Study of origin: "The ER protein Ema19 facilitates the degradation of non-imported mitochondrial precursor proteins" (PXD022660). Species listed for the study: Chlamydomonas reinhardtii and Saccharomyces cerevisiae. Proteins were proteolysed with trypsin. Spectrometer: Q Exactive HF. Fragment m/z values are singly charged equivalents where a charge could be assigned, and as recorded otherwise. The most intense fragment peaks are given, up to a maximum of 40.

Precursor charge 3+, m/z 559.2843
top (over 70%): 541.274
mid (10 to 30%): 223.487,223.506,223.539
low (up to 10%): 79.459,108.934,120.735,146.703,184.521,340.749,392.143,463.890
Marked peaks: -
Assignment: none found
Neutral mass: 1674.831 Da